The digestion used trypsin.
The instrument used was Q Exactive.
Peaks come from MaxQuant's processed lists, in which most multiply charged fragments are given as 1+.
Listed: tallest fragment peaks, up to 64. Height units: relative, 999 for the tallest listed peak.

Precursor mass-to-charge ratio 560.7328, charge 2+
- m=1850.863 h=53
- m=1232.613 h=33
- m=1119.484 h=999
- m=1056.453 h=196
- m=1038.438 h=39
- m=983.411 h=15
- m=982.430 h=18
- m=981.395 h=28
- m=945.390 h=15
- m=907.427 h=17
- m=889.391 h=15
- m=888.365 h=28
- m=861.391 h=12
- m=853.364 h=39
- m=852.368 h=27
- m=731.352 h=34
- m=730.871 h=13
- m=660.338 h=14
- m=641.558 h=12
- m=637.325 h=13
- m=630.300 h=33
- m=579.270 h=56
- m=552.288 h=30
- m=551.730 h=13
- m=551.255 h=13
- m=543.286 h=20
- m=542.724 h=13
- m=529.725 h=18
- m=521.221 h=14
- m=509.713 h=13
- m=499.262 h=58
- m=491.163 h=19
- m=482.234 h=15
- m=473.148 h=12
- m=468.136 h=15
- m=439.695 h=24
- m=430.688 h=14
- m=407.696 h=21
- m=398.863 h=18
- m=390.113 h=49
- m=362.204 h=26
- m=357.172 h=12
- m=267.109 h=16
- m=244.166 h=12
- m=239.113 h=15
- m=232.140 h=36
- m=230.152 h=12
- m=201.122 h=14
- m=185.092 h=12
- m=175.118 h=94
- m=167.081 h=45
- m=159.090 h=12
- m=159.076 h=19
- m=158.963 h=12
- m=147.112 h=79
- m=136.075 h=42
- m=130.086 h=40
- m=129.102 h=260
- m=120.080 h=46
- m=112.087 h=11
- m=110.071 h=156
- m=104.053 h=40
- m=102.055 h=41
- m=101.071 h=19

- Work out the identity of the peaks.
  101.071 → Q immonium
104.053 → M immonium
110.071 → H immonium
129.102 → y1-H2O
130.086 → y1-NH3
147.112 → y1
230.152 → y2-H2O
357.172 → y6-H2O++
362.204 → y3
390.113 → b3
407.696 → y7-CH4SO++
430.688 → y7-H2O++
439.695 → y7++
473.148 → b4-H2O
482.234 → y4-NH3
491.163 → b4
499.262 → y4
551.730 → precursor-H2O++
630.300 → y5
731.352 → y6

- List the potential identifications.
  (-17.03)-QMM(+15.99)TMHNTK, probability 0.95

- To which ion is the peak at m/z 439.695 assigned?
  m/z 439.695 = y7++; the last 7 residues (MTMHNTK), charge 2+.

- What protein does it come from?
  ATP synthase F(0) complex subunit a (MT-ATP6, P00846), residues 56 to 64.

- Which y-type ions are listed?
  y1, y3, y4, y5, y6 and y7.